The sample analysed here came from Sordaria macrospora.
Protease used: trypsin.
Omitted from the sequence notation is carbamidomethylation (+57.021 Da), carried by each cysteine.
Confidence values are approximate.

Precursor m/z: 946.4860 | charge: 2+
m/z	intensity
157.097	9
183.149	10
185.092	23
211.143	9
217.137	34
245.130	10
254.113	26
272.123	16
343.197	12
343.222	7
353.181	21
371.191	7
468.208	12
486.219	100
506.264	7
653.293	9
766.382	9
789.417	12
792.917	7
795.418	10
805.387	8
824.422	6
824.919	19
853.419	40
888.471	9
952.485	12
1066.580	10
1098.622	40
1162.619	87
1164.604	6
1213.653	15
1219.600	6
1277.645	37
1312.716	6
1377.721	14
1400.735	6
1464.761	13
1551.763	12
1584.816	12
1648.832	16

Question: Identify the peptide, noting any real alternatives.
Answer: MLPSSVDPLVSLM[Oxidation]MVEK
Reliability: probable
Alternative assignments: MLPSSVDPLVSLMM[Oxidation]VEK (outside chance)

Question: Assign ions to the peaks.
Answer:
  506.264 y4+
  653.293 y5+
  766.382 y6+
  853.419 y7+
  952.485 y8+
  1162.619 y10+
  1277.645 y11+
  824.422 y15++
  245.130 b2+
  789.417 y7-CH4SO+
  1098.622 y10-CH4SO+
  1213.653 y11-CH4SO+
  1312.716 y12-CH4SO+
  217.137 a2+
  254.113 int(PSS-H2O)
  272.123 int(PSS)
  371.191 int(PSSV)
  486.219 int(PSSVD)

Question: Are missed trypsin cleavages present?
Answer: It has none.

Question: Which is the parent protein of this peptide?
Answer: 26S proteasome regulatory subunit 8 homolog (SMACR_04125, A0A8S8ZHT0), residues 109 to 125.

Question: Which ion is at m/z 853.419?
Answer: The peak at m/z 853.419 is y7+: the last 7 residues (SLMMVEK), charge 1+.